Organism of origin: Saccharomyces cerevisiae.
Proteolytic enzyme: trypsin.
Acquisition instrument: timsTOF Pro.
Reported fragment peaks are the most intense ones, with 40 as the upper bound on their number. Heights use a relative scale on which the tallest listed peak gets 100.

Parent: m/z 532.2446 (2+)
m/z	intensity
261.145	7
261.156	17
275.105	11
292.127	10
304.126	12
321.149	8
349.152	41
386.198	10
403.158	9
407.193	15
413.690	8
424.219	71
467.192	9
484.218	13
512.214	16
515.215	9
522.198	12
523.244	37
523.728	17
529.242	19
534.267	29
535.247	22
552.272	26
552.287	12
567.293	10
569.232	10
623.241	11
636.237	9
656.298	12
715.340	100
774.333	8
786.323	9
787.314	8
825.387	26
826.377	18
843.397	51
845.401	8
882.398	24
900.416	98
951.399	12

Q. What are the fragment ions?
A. 261.16 is y2, 292.13 is int QY, 349.15 is b3, 407.19 is y3-NH3, 413.69 is y6-NH3^2, 424.22 is y3, 484.22 is a4, 512.21 is b4, 523.24 is prec-H2O^2, 523.73 is prec-NH3^2, 534.27 is y4-H2O, 535.25 is y4-NH3, 552.27 is y4, 569.23 is int YQYN, 623.24 is b5-NH3, 715.34 is y5, 826.38 is y6-NH3, 843.40 is y6, 900.42 is y7

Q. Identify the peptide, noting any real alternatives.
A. YGQYQYNK
P(correct): 99%

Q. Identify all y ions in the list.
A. y2, y3, y4, y5, y6 and y7.